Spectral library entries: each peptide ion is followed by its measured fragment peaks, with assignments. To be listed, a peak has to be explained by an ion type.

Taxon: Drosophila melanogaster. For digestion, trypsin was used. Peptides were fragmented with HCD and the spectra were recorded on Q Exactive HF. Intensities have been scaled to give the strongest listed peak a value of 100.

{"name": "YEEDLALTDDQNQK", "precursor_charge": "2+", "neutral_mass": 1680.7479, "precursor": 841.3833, "mz": [1389.65,1260.61,1145.58,1032.50,1015.47,961.46,944.44,848.37,831.35,747.33,721.30,650.27,632.30,622.27,537.18,519.17,517.27,500.25,499.26,429.20,422.16,389.21,374.12,372.19,358.16,356.11,340.15,300.16,293.11,275.17,265.12,259.09,258.14,245.08,243.11,241.08,229.12,201.12,185.13,147.11,136.08,130.09,129.10,102.06], "intensity": [10,10,14,60,6,62,8,69,9,27,7,5,28,12,31,5,21,18,7,9,16,25,17,10,13,18,10,13,80,9,85,9,9,15,7,10,18,17,6,8,100,5,10,7], "label": ["y(12)","y(11)","y(10)","y(9)","y(9)-NH3","y(8)","y(8)-NH3","y(7)","y(7)-NH3","y(6)","b(6)","b(5)","y(5)","a(5)","b(4)","b(4)-H2O","y(4)","y(4)-NH3","y(4)-H2O","internal EDLA","b(3)","y(3)","internal EED","y(3)-NH3","internal EDL","internal EED-H2O","internal EDL-H2O","internal DLA","b(2)","y(2)","a(2)","internal EE","y(2)-NH3","internal ED","internal QN","internal EE-H2O","internal DL","internal DL-CO","internal LA","y(1)","imm. Y","y(1)-NH3","y(1)-H2O","imm. E"]}
Probability correct: 0.99